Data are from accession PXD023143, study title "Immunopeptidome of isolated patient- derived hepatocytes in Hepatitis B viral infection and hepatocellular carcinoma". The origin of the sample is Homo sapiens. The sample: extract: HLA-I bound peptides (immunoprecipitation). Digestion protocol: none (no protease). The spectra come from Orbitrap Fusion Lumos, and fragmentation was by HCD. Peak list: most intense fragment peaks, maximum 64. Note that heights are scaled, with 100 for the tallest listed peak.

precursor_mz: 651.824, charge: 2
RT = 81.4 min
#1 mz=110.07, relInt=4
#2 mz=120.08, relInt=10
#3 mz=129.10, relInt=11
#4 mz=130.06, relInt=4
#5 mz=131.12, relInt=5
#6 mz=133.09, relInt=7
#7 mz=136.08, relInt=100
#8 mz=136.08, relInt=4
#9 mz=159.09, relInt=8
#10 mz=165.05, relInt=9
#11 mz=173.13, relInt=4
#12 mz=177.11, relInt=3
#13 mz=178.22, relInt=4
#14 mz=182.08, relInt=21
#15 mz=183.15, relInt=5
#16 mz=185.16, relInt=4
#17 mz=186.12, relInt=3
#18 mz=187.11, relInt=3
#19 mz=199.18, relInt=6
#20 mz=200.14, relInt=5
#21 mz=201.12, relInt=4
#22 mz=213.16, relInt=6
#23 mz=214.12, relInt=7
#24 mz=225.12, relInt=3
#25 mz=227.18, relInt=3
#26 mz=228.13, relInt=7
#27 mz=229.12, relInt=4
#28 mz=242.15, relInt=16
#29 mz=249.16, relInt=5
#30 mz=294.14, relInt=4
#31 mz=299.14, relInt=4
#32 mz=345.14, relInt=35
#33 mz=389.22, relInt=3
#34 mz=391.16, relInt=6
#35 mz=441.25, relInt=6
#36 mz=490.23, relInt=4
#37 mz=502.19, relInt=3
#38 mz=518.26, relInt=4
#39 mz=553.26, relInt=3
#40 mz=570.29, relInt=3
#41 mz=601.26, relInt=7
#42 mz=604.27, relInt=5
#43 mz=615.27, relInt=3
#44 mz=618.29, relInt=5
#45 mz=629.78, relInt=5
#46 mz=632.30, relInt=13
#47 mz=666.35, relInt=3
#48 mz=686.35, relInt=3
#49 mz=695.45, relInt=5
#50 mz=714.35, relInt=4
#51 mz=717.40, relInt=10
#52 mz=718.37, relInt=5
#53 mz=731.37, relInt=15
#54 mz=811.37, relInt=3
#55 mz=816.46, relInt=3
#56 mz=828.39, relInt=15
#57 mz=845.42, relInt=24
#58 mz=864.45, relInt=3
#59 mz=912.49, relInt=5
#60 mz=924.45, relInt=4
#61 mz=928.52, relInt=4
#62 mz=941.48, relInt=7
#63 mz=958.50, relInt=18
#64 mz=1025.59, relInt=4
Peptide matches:
#1 IQFENVNIYY - 99%
Mods: none
Elemental formula: C62H87N13O18
Intensity explained: 63%
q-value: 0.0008
From protein: Amyloid beta A4 precursor protein-binding family B member 1-interacting protein (APBB1IP, Q7Z5R6)
Location: 357-366
Residues the ladder does not order: I1-Q2
Annotation: 182.08 is y(1), 345.14 is y(2), 242.15 is b(2), 389.22 is b(3), 518.26 is b(4), 632.30 is b(5), 731.37 is b(6), 845.42 is b(7), 958.50 is b(8), 225.12 is b(2)-17, 615.27 is b(5)-17, 714.35 is b(6)-17, 828.39 is b(7)-17, 941.48 is b(8)-17, 186.12 is int NV-28, 200.14 is int NI-28, 214.12 is int NV, 228.13 is int NI, 391.16 is int FEN, 441.25 is int NVNI, 490.23 is int FENV, 120.08 is F immonium, 136.08 is Y immonium